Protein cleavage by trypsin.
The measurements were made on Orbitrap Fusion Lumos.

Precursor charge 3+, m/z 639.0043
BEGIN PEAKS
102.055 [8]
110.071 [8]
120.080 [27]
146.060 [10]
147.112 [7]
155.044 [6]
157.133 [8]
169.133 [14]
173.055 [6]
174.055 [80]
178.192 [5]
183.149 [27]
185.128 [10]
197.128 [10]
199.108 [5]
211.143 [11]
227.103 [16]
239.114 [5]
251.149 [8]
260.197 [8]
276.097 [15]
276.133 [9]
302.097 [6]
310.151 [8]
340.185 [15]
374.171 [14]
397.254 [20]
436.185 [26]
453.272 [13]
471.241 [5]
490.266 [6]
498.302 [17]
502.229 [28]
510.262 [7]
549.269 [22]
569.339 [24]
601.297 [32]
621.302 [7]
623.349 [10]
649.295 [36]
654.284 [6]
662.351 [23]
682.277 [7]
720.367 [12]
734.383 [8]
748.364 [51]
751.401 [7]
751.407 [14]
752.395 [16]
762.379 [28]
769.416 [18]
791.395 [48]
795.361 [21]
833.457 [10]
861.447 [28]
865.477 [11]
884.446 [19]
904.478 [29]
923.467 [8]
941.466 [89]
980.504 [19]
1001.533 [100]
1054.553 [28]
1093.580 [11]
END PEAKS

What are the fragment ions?
y1 +K	147.112
y2 +L	260.197
y3 +H	397.254
y4 +T	498.302
y5 +A	569.339
y7 +EA	769.416
y8 +D	884.446
y9 +G	941.466
y9++	471.241
y10 +I	1054.553
b2 +VP	197.128
b5 +EFQ	601.297
b6 +F	748.364
b7 +L	861.447
y6-NH3	623.349
y7-H2O	751.407
y7-NH3	752.395
a2	169.133
a6	720.367
a7	833.457
int. GDE	302.097
int. ATH	310.151
int. PEF	374.171
int. PEFQ	502.229
int. PEFQF	649.295
int. PEFQFL	762.379
immonium E	102.055
immonium H	110.071
immonium F	120.080

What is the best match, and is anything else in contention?
#1 VPEFQFLIGDEAATHLK (firm, 99%)

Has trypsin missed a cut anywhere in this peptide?
Missed cleavages: none.

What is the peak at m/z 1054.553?
Ion: y10. m/z: 1054.553. Corresponds to the last 10 residues (IGDEAATHLK), charge 1+.

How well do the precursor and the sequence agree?
A theoretical m/z of 639.0035 puts the error at +1.2 ppm.

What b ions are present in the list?
b2, b5, b6 and b7.